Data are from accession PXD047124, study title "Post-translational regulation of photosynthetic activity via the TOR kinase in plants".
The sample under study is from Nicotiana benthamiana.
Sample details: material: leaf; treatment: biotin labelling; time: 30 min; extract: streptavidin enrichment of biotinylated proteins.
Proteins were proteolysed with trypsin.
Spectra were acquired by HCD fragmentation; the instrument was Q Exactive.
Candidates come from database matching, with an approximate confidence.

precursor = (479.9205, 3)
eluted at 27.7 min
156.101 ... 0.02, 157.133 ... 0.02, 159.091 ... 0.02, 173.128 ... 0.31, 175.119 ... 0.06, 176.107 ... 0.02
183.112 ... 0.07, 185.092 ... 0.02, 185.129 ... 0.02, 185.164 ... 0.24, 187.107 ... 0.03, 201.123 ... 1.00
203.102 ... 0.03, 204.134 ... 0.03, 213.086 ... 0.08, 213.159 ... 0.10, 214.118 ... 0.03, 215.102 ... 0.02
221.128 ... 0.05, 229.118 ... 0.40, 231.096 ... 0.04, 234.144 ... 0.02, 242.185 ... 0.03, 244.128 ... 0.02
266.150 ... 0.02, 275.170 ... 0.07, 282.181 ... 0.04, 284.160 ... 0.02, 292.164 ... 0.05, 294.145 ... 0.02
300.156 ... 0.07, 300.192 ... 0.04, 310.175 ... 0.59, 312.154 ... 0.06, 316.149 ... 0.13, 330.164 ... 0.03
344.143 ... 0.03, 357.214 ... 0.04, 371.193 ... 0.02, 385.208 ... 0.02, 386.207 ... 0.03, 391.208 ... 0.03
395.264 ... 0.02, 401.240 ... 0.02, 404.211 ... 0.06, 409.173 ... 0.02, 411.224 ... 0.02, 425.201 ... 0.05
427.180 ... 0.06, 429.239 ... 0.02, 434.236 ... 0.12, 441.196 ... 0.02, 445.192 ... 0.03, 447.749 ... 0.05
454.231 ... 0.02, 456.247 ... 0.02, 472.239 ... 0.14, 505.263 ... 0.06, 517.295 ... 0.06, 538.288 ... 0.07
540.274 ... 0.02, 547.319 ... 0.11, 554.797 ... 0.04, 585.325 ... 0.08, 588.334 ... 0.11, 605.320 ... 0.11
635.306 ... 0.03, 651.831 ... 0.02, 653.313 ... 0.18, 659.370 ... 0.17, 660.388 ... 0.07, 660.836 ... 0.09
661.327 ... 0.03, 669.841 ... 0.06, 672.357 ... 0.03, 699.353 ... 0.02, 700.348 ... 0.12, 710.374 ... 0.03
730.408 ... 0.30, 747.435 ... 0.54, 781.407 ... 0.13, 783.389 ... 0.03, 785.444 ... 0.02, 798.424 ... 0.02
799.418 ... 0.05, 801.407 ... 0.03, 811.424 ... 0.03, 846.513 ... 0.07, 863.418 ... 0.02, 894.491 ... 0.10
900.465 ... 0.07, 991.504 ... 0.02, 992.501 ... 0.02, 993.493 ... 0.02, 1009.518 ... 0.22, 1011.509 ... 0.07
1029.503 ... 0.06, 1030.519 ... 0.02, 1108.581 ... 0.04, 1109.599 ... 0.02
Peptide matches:
1. VETVDLKDIDYK	0.99
Molecular formula: C64H104N14O23
Calculated monoisotopic mass: 1436.7399 Da
Backbone bonds with an ion: 10 of 11
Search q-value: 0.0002
Order not shown by the fragments: Y11-K12
Interpreted peaks: 187.107 is internal-VD-CO, 201.123 is a2, 203.102 is internal-ET-CO, 213.086 is internal-ET-H2O, 215.102 is internal-VD, 229.118 is b2, 231.096 is internal-ET, 242.185 is internal-LK, 244.128 is internal-KD, 292.164 is y2-H2O, 310.175 is y2, 312.154 is b3-H2O, 316.149 is internal-TVD, 330.164 is b3, 344.143 is internal-DID, 357.214 is internal-DLK, 391.208 is y6++, 411.224 is b4-H2O, 425.201 is y3, 445.192 is internal-ETVD, 447.749 is y7++, 472.239 is internal-DLKD, 505.263 is y8++, 538.288 is y4, 554.797 is y9++, 605.320 is y10++, 635.306 is y5-H2O, 653.313 is y5, 660.836 is y11-H2O++, 661.327 is y11-NH3++, 669.841 is y11++, 781.407 is y6, 785.444 is b7, 894.491 is y7, 900.465 is b8, 991.504 is y8-H2O, 992.501 is y8-H2O iso1, 1009.518 is y8, 1108.581 is y9
Probable second peptide in the scan: DLAAAIEAGK, 2+, precursor 479.76. Ions: 204.134 is y2, 275.170 is y3, 300.156 is b3, 371.193 is b4, 404.211 is y4, 517.295 is y5, 588.334 is y6, 659.370 is y7, 730.408 is y8